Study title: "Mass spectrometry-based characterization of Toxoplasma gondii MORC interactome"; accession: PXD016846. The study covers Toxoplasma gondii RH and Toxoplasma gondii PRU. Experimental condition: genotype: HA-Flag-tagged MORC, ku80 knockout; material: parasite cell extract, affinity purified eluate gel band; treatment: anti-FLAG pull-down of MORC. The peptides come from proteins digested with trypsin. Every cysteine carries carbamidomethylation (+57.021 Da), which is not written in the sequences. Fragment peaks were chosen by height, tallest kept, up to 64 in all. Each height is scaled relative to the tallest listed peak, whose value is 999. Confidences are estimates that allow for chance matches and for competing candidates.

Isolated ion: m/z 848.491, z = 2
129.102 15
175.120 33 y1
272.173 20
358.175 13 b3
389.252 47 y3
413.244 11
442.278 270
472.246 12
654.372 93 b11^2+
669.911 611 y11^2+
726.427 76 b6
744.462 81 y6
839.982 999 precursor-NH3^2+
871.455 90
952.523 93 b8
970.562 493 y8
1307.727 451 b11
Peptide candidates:
* NKDVLRPEIIEITR, probable, 90%
Modifications: none
Molecular formula: C74H130N22O23
Calculated mass: 1694.9679 Da
Explained intensity: 88%
Bond coverage: 5 of 13
From protein: Myosin-D (Q9XYF6)
Position in protein: 600-613
Protein's organism: Toxoplasma gondii